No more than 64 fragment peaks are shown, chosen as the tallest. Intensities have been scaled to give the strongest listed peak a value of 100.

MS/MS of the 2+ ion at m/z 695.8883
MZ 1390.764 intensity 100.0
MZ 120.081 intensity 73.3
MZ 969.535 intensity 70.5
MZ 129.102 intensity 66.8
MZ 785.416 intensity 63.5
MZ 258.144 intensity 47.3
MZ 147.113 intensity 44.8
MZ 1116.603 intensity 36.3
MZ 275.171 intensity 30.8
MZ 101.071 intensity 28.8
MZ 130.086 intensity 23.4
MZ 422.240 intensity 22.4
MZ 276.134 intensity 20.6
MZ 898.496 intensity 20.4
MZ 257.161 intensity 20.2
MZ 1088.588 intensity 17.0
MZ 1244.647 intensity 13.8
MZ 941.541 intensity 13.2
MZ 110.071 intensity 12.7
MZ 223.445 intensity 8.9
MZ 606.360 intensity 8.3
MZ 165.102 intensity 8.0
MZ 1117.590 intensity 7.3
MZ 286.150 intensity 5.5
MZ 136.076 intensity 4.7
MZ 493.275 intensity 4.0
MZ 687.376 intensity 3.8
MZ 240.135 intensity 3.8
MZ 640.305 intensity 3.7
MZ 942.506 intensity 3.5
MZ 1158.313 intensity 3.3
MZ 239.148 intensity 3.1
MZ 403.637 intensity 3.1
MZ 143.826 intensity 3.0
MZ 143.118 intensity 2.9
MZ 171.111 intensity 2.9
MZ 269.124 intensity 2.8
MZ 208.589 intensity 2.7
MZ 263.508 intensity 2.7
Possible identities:
  ERGITIDLAFQK: 99%
Monoisotopic mass: 1389.7616 Da
Share of listed intensity explained: 90%
Protein match: Elongation factor 1-alpha (ef1a, A0A060HQ54)
Residues the ladder does not order: E1-R2, G3-D7
Explained peaks: 101.071: imm Q, 120.081: imm F, 129.102: y1-H2O+, 130.086: y1-NH3+, 143.118: int GI-CO, 147.113: y1+, 171.111: int GI, 257.161: y2-H2O+, 258.144: y2-NH3+, 269.124: b2-NH3+, 275.171: y2+, 276.134: int FQ, 286.150: b2+, 422.240: y3+, 493.275: y4+, 606.360: y5+, 687.376: precursor-NH3++, 785.416: b7+, 898.496: b8+, 941.541: a9+, 969.535: b9+, 1088.588: y10-NH3+, 1116.603: b10+, 1390.764: precursor+

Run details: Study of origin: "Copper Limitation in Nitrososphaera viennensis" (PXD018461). Source species: Nitrososphaera viennensis EN76. Sample details: strain: EN76; material: cells; treatment: copper limitation (TETA chelator); time: 13 days; extract: TRIzol protein extract. Proteolysis: trypsin. What were the spectra measured on? Q Exactive Plus. Fragments with a clear isotope pattern were recalculated as singly charged ions.